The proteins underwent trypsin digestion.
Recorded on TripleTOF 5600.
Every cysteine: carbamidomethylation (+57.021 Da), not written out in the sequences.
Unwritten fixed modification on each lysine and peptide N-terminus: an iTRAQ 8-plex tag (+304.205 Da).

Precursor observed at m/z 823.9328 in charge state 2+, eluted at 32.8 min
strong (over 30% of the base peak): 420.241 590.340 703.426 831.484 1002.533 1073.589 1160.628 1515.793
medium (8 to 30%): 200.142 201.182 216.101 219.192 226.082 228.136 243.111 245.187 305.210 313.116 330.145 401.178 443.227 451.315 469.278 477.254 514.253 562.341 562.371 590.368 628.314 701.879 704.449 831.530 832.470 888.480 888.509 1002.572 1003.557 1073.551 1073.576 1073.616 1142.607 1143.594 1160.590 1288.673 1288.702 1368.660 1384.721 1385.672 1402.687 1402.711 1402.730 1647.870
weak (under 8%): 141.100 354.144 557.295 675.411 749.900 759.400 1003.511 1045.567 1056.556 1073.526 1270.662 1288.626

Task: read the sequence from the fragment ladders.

Charge 2+ and m/z 823.9328 put the neutral mass of the precursor at 1645.851 Da.

b series, reading in from the N-terminus, initial value a proton (1.007):
b1 420.241: +419.234 = D with the terminal +304.21
b2 477.254: +57.013 = G
b3 590.340: +113.086 = L/I
b4 703.426: +113.086 = L/I
b5 831.484: +128.058 = Q
b6 888.509: +57.025 = G
b7 1002.533: +114.024 = N
b8 1073.589: +71.056 = A
b9 1160.628: +87.039 = S
b10 1288.673: +128.045 = Q
b11 1402.730: +114.057 = N
Gap between the last b ion and the whole peptide (MH+, less water): 226.12 = a gap, left open

Reading, N- to C-terminus: DGLLQGNASQN[gap 226.12] (unresolved stretches are given as masses). Read L as L or I.

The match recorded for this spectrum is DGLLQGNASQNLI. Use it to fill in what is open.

226.12 Da is LI, whose residues add up to 226.168.
Total: 1645.894 Da calculated, 1645.851 Da from the precursor.

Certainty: high, 99%
Peaks accounted for: int. NL-CO 200.142 | int. SQ 216.101 | int. NL 228.136 | int. QN 243.111 | y2 245.187 | intact tag 305.210 | int. SQN 330.145 | int. NASQ 401.178 | b1 420.241 | int. SQNL 443.227 | y4-H2O 469.278 | b2 477.254 | y5-NH3 557.295 | a3 562.341 | b3 590.340 | y6-NH3 628.314 | b4 703.426 | y7 759.400 | b5 831.484 | b6 888.509 | b7 1002.533 | b8-NH3 1056.556 | b8 1073.589 | b9-H2O 1142.607 | b9-NH3 1143.594 | b9 1160.628 | b10-H2O 1270.662 | b10 1288.673 | b11-H2O 1384.721 | b11-NH3 1385.672 | b11 1402.730 | b12 1515.793